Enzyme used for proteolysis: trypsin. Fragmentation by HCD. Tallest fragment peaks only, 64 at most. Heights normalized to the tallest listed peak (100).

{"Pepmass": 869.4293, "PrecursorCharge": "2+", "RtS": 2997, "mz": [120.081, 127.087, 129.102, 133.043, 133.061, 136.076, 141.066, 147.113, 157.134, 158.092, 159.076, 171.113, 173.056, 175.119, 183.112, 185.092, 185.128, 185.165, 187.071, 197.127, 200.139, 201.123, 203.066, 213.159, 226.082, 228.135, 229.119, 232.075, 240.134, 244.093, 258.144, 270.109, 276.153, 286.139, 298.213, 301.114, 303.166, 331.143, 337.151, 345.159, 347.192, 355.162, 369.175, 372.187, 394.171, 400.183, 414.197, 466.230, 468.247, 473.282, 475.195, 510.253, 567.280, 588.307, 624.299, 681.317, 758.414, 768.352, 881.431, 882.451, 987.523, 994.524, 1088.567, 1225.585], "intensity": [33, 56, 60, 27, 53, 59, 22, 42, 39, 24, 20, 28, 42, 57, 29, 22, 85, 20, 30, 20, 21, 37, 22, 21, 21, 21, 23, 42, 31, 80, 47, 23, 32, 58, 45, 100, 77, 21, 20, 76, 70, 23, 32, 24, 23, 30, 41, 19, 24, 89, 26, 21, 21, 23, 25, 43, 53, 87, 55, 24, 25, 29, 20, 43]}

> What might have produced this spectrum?
1. IGDQVC[Carbamidomethyl]ALLSGGGYAEK, probability 99%

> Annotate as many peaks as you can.
301.114 int(GDQ) | 768.352 y8 | 345.159 int(C[Carbamidomethyl]AL) | 347.192 y3 | 129.102 y1-H2O | 136.076 Imm-Y | 286.139 b3 | 881.431 y9 | 258.144 a3 | 298.213 int(ALL) | 681.317 y7 | 1225.585 y12 | 147.113 y1 | 414.197 b4 | 276.153 y2 | 400.183 int(GDQV) | 994.524 y10 | 171.113 b2 | 133.043 Imm-C(cam) | 624.299 y6 | 510.253 y4 | 567.280 y5 | 331.143 int(VC[Carbamidomethyl]A)